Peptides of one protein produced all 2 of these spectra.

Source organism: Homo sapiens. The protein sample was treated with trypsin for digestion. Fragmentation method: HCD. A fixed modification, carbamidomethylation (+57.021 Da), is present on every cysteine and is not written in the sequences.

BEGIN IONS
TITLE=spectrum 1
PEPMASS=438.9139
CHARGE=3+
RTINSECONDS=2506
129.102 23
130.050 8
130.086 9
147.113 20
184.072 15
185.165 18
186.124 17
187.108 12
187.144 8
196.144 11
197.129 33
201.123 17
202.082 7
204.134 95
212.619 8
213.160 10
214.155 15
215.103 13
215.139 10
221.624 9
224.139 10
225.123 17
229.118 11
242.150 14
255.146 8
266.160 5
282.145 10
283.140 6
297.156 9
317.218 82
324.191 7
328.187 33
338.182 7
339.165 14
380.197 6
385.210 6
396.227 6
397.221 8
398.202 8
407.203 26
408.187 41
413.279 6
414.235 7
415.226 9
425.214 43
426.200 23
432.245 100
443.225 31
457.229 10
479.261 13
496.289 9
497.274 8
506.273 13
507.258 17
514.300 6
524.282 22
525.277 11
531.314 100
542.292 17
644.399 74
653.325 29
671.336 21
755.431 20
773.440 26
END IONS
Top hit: QLGGSVELVDIGK
How sure: 0.99
Ions assigned:
y1-H2O	129.102
y1-NH3	130.086
y1	147.113
GGS-H2O internal	184.072
LV-CO internal	185.165
y2-H2O	186.124
y2-NH3	187.108
VE-CO internal	201.123
GGS internal	202.082
y2	204.134
LV internal	213.160
a2	214.155
VD internal	215.103
b2-H2O	224.139
b2-NH3	225.123
VE internal	229.118
b2	242.150
y5 2+	266.160
b3-NH3	282.145
y3	317.218
LVD internal	328.187
b4-H2O	338.182
b4-NH3	339.165
VDIG internal	385.210
y12 3+	396.227
y4-H2O	414.235
b5-H2O	425.214
b5-NH3	426.200
y4	432.245
b5	443.225
ELVD internal	457.229
a6	514.300
b6-H2O	524.282
y5	531.314
b6	542.292
y6	644.399
b7-H2O	653.325
b7	671.336
y7-H2O	755.431
y7	773.440

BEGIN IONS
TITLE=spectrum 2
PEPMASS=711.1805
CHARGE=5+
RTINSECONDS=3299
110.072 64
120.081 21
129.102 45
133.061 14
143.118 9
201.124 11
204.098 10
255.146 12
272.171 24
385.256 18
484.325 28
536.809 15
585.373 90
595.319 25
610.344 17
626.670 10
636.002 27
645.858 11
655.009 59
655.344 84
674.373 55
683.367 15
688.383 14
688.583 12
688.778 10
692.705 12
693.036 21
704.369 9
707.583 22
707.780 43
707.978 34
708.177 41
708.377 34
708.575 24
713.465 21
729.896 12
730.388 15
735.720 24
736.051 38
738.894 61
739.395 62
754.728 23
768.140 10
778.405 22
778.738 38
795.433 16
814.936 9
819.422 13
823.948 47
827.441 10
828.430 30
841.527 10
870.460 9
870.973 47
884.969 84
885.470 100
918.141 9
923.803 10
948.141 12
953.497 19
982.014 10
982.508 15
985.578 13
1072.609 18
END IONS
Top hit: DILMHRWRYPSLSLHGIEGAFSGSGAKTVIPR
How sure: 0.99
Ions assigned:
imm H	110.072
imm F	120.081
a2	201.124
y2-NH3	255.146
y2	272.171
y3	385.256
y4	484.325
y11 2+	536.809
y5	585.373
y18 3+	595.319
y12 2+	610.344
b15 3+	636.002
y13 2+	645.858
b16 3+	655.009
b16 3+ iso1	655.344
y14 2+	674.373
b17 3+	692.705
b17 3+ iso1	693.036
parent-H2O 5+	707.583
parent-NH3 5+	707.780
parent-NH3 5+ iso1	707.978
parent-NH3 5+ iso2	708.177
parent-NH3 5+ iso3	708.377
y6	713.465
y15-H2O 2+	729.896
y15-NH3 2+	730.388
b18 3+	735.720
b18 3+ iso1	736.051
y15 2+	738.894
y15 2+ iso1	739.395
b19 3+	754.728
b20 3+	778.405
b20 3+ iso1	778.738
y16 2+	795.433
y17-H2O 2+	814.936
b13-H2O 2+	819.422
y17 2+	823.948
b13 2+	828.430
y8	841.527
b14 2+	884.969
b14 2+ iso1	885.470
b15 2+	953.497
b16 2+	982.014
b16 2+ iso1	982.508
y10	985.578
y11	1072.609

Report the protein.
Cytosolic non-specific dipeptidase (CNDP2, Q96KP4).

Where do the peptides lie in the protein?
QLGGSVELVDIGK (54-66), DILMHRWRYPSLSLHGIEGAFSGSGAKTVIPR (303-334).

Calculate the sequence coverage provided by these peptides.
45/475 residues (9%).